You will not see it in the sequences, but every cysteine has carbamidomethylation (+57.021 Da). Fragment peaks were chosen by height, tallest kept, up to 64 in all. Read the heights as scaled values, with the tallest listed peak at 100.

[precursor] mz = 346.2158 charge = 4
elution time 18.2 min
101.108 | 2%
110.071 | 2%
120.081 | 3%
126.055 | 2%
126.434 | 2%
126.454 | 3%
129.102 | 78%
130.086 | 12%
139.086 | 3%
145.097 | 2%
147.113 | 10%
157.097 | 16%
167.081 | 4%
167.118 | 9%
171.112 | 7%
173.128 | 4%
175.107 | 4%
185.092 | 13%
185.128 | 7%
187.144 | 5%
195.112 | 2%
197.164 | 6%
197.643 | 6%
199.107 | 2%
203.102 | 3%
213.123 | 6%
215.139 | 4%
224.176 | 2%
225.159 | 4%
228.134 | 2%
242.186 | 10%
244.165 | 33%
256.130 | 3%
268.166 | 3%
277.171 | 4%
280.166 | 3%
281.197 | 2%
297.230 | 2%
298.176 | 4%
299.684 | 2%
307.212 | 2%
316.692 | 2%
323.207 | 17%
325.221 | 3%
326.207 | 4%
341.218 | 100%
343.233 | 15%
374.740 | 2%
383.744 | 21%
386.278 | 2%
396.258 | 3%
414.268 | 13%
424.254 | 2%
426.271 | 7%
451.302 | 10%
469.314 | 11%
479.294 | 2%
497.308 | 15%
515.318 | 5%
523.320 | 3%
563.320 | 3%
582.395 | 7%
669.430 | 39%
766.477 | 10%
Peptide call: KLTATTPSLKPPK [0.99]
Mods: none
Molecular formula: C63H112N16O18
Intensity explained: 88%
Bond coverage: 11 of 12
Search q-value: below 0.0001
Protein match: Coatomer subunit gamma (SMACR_05435, A0A8S8ZPL8)
Protein positions: 617-629
Measured neutral mass: 1380.834 Da
Residues whose order the peaks leave open: K1-L2
Annotation: 147.113 [y1 +K], 244.165 [y2 +P], 341.218 [y3 +P], 171.112 [y3++], 469.314 [y4 +K], 582.395 [y5 +L], 669.430 [y6 +S], 766.477 [y7 +P], 383.744 [y7++], 242.186 [b2 +KL], 343.233 [b3 +T], 414.268 [b4 +A], 515.318 [b5 +T], 129.102 [y1-H2O], 130.086 [y1-NH3], 323.207 [y3-H2O], 451.302 [y4-H2O], 374.740 [y7-H2O++], 224.176 [b2-H2O], 225.159 [b2-NH3], 325.221 [b3-H2O], 326.207 [b3-NH3], 396.258 [b4-H2O], 497.308 [b5-H2O], 299.684 [b6-H2O++], 101.108 [a1], 386.278 [a4], 157.097 [internal PS-CO], 167.081 [internal PS-H2O], 167.118 [internal PP-CO], 175.107 [internal TT-CO], 185.092 [internal PS], 187.144 [internal LT-CO], 195.112 [internal PP], 199.107 [internal TP], 203.102 [internal TT], 215.139 [internal LT], 280.166 [internal PSL-H2O], 298.176 [internal PSL], 426.271 [internal PSLK], 523.320 [internal PSLKP]

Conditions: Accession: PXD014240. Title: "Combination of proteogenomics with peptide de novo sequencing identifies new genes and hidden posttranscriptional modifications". The sample analysed here came from Sordaria macrospora. Conditions of this sample: strain: R19027 (wild type); genotype: wild type; genome: PRJNA391581; material: mycelium; time: 7 days; medium: BMM liquid medium; method: trypsin digestion, pH 8. The enzyme used for digestion was trypsin.